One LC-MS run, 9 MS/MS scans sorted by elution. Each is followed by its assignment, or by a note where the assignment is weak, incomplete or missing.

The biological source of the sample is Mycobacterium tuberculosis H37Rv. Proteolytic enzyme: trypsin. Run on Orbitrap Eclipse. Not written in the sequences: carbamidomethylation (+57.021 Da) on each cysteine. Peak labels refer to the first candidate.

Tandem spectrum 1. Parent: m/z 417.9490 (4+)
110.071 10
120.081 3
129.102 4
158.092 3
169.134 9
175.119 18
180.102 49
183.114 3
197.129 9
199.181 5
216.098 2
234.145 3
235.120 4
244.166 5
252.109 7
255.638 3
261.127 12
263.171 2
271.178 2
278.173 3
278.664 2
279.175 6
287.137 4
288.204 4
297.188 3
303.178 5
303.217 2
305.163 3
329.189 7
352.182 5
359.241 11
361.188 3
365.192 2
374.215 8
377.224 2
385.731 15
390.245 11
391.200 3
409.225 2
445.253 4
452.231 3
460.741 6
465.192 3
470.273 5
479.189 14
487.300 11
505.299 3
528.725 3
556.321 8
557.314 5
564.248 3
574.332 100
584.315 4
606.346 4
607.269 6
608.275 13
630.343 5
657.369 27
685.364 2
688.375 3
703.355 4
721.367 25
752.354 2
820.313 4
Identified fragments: 175.119 = y1+ +R, 303.178 = y2+ +Q, 374.215 = y3+ +A, 445.253 = y4+ +A, 235.120 = b2+ +PH, 479.189 = b4+ +ED, 820.313 = b7+ +PED, 528.725 = b9++ +HV, 564.248 = b10++ +A, 158.092 = y1-NH3+, 110.071 = immonium H
Candidates, best first:
1. PHEDPEDHVAPAAQR [0.90]
Termini: one end was not made by the enzyme

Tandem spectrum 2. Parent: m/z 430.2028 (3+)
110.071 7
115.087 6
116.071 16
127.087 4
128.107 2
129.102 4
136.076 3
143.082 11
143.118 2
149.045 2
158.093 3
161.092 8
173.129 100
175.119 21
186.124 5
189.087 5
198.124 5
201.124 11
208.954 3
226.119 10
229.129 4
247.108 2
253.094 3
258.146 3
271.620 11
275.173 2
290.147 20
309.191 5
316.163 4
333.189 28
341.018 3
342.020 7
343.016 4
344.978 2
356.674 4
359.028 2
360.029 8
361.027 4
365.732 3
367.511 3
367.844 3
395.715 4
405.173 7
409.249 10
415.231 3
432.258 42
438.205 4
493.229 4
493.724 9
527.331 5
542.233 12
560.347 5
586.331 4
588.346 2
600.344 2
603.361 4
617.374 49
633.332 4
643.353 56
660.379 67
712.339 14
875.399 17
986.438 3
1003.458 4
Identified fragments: 175.119 = y1+ +R, 290.147 = y2+ +D, 405.173 = y3+ +D, 542.233 = y4+ +H, 271.620 = y4++, 712.339 = y6+ +GI, 356.674 = y6++, 875.399 = y7+ +Y, 438.205 = y7++, 1003.458 = y8+ +Q, 367.511 = y9+++ +P, 189.087 = b2+ +ST, 158.093 = y1-NH3+, 986.438 = y8-NH3+, 493.229 = y8-H2O++, 493.724 = y8-NH3++, 161.092 = a2+, 258.146 = a3+, 110.071 = immonium H, 136.076 = immonium Y, 367.844 = y9+++ M+1
Candidates, best first:
1. STPQYGIHDDR [0.99]
Termini: one end was not made by the enzyme

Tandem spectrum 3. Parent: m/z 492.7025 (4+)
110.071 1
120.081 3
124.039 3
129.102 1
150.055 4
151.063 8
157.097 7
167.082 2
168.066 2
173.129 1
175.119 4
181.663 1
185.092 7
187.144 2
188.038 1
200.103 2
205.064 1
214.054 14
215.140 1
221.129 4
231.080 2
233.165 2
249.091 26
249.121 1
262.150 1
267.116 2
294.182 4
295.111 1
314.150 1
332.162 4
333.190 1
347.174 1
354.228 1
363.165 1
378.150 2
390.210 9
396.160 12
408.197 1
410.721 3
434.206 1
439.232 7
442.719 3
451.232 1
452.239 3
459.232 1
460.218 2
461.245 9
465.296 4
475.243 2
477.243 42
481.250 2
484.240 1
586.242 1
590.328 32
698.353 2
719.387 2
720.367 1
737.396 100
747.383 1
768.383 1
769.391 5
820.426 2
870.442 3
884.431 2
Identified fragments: no assignments
Candidates, best first: unidentified

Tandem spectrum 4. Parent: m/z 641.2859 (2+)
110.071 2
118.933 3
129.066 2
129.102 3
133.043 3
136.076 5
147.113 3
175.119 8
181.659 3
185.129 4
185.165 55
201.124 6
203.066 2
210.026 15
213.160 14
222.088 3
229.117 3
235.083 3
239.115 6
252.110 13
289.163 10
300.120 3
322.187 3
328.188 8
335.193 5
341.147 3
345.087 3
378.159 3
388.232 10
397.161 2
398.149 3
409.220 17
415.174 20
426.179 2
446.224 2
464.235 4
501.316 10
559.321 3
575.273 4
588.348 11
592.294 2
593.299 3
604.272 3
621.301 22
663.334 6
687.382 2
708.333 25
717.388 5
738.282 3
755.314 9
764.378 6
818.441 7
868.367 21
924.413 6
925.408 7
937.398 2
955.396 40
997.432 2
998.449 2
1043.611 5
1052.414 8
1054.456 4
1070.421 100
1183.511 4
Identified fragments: 147.113 = y1+ +K, 335.193 = y3+ +ST, 464.235 = y4+ +E, 592.294 = y5+ +Q, 663.334 = y6+ +A, 764.378 = y7+ +T, 924.413 = y8+ +C, 229.117 = b2+ +DL, 129.102 = y1-H2O+, 446.224 = y4-H2O+, 575.273 = y5-NH3+, 201.124 = a2+, 133.043 = immonium C(cam)
Candidates, best first:
1. DLECTAQESTK [0.90]
Termini: one end was not made by the enzyme

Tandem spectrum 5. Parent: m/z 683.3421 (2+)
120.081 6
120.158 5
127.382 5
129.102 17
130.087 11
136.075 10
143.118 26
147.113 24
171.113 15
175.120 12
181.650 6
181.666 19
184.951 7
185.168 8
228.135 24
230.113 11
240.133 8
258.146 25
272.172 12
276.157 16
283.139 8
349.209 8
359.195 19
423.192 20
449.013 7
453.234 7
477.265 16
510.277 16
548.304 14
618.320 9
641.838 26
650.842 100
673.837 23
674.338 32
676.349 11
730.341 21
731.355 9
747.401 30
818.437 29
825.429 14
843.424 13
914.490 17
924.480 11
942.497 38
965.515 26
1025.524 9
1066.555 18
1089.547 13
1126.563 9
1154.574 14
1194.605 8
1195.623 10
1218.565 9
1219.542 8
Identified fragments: 147.113 = y1+ +K, 276.157 = y2+ +E, 423.192 = y3+ +M[Oxidation], 510.277 = y8++, 618.320 = y10++ +SE, 730.341 = b6+, 843.424 = b7+ +I, 942.497 = b8+ +V, 1218.565 = b10+ +M[Oxidation]E, 129.102 = y1-H2O+, 130.087 = y1-NH3+, 258.146 = y2-H2O+, 359.195 = y3-CH4SO+, 924.480 = b8-H2O+, 1025.524 = b9-CH4SO+, 1154.574 = b10-CH4SO+, 914.490 = a8+, 650.842 = parent-CH4SO++, 673.837 = parent-H2O++, 674.338 = parent-NH3++
Candidates, best first:
1. ESEIRDIVM[Oxidation]EK picked at isotope +1 [0.99]

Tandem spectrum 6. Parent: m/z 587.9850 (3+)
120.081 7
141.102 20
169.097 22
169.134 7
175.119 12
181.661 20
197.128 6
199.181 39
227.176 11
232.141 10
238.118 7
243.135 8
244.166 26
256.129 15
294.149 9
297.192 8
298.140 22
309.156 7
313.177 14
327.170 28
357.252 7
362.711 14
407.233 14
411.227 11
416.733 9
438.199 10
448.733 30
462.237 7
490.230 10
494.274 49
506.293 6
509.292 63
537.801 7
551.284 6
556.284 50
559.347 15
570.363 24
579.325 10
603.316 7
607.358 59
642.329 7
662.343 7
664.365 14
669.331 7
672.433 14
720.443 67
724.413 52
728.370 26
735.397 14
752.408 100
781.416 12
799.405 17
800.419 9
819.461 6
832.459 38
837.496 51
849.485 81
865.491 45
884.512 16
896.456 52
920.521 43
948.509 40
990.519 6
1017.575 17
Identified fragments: 294.149 = y2+ +M[Oxidation]K, 407.233 = y3+ +L, 728.370 = y6+ +SAY, 799.405 = y7+ +A, 896.456 = y8+ +P, 448.733 = y8++, 556.284 = b6+, 327.170 = b7++ +P, 752.408 = b8+ +V, 865.491 = b9+ +I, 664.365 = y6-CH4SO+, 832.459 = y8-CH4SO+, 416.733 = y8-CH4SO++, 724.413 = a8+, 837.496 = a9+, 238.118 = int. PAS-H2O, 256.129 = int. PAS, 490.230 = int. PASAY, 603.316 = int. PASAYL
Candidates, best first:
1. DRGIGGPVIPASAYLM[Oxidation]K picked at isotope +1 [0.99]

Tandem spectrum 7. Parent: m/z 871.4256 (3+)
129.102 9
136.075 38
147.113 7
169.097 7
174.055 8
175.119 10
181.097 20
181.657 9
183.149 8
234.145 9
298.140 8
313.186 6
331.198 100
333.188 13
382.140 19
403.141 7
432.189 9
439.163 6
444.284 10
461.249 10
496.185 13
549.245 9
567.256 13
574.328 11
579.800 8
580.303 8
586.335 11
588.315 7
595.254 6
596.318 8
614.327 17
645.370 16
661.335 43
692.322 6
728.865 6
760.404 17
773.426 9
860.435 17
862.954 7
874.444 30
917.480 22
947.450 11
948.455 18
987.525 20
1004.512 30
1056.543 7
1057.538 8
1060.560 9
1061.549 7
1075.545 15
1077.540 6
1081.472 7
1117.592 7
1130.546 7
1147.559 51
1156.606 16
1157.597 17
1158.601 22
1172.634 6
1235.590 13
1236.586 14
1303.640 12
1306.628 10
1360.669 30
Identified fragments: 175.119 = y1+ +R, 333.188 = y3+ +SA, 461.249 = y4+ +Q, 574.328 = y5+ +L, 645.370 = y6+ +A, 773.426 = y7+ +Q, 917.480 = y9+ +GS, 1004.512 = y10+ +S, 1075.545 = y11+ +A, 1235.590 = y12+ +C, 1306.628 = y13+ +A, 614.327 = b6+, 1057.538 = y11-H2O+, 596.318 = b6-H2O+, 586.335 = a6+, 313.186 = int. QAL, 136.075 = immonium Y, 1236.586 = y12+ M+1
Candidates, best first:
1. LGWTGVPVSSSYAACASGSQALQSAR picked at isotope +1 [0.90]

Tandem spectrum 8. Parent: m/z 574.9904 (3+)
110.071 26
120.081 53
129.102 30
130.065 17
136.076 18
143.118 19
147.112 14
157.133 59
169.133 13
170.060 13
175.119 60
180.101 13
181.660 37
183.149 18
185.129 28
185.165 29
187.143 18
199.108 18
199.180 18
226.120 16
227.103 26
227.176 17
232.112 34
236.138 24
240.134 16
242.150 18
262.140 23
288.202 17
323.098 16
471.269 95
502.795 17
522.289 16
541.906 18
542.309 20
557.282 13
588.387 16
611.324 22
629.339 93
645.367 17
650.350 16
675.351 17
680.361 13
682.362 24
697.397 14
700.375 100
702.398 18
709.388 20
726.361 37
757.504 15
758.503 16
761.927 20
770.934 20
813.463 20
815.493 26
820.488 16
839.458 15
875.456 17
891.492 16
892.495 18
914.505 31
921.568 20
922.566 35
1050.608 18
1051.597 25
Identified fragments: 175.119 = y1+ +R, 471.269 = y5+, 236.138 = y5++, 542.309 = y6+ +A, 629.339 = y7+ +S, 700.375 = y8+ +A, 813.463 = y9+ +I, 914.505 = y10+ +T, 185.129 = b2+ +AL, 242.150 = b3+ +G, 709.388 = b8+, 611.324 = y7-H2O+, 682.362 = y8-H2O+, 891.492 = b10-H2O+, 157.133 = a2+, 226.120 = int. PAG, 240.134 = int. PAA, 892.495 = b10-H2O+ M+1
Candidates, best first:
1. ALGLDPAAVTIASAPAGAR picked at isotope +1 [0.99]

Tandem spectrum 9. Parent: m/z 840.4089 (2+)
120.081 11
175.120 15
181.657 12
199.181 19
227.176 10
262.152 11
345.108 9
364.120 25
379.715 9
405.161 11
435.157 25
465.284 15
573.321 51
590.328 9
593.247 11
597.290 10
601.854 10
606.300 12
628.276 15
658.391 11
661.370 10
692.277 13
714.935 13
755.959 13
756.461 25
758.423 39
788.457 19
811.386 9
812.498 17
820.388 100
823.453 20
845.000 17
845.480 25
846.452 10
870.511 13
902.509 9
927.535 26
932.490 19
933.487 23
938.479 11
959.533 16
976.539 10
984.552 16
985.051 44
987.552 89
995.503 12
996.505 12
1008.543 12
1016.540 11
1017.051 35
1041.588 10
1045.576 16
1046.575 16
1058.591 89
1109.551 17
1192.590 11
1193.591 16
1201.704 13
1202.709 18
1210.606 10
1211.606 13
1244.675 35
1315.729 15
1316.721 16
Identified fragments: 175.120 = y1+ +R, 573.321 = y5+, 987.552 = y9+, 1058.591 = y10+ +A, 1244.675 = y11+ +W, 364.120 = b3+ +SEM[Oxidation], 435.157 = b4+ +A, 692.277 = b6+ +WA, 823.453 = y8-NH3+, 628.276 = b6-CH4SO+, 405.161 = int. M[Oxidation]AW, 120.081 = immonium F
Candidates, best first:
1. SEM[Oxidation]AWAFPAVPMVAR picked at isotope +1 [0.90]